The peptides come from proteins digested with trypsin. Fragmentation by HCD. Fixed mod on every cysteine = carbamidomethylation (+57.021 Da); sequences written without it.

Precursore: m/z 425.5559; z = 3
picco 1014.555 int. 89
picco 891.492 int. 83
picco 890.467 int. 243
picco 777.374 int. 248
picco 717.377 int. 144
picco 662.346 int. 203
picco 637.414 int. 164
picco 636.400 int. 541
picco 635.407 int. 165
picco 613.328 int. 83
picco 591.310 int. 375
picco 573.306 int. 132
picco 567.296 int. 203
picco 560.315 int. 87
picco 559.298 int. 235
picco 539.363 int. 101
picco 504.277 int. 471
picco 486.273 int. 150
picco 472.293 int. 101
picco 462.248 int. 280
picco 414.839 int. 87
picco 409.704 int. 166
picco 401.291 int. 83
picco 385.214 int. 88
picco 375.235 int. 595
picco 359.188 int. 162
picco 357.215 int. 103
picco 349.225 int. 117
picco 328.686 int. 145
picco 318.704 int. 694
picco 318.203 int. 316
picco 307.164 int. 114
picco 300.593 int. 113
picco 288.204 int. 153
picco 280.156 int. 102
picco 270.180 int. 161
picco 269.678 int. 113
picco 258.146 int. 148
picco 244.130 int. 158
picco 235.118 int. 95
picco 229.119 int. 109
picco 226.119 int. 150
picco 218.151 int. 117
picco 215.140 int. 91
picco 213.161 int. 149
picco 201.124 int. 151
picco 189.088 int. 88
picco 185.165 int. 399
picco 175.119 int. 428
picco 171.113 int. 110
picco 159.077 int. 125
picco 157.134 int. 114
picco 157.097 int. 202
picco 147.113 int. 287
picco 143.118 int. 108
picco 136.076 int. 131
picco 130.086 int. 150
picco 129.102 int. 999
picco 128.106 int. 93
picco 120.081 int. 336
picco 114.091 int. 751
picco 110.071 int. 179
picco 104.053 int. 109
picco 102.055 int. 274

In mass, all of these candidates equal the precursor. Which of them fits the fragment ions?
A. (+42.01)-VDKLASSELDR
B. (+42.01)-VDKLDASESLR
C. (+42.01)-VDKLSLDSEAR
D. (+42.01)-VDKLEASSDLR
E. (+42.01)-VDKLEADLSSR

Option B: (+42.01)-VDKLDASESLR. Ion types: b and y; matched: 6 for A, 12 for B, 5 for C, 6 for D and 5 for E.

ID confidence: high
Ions assigned:
mz,ion
114.091,a1
375.235,y3
504.277,y4
175.119,y1
591.310,y5
102.055,immonium E
777.374,y7
890.467,y8
567.296,y10(2+)
662.346,y6
244.130,y4-17(2+)
288.204,y2
486.273,y4-18
573.306,y5-18
307.164,b5(2+)
229.119,a2
357.215,a3
385.214,b3
613.328,b5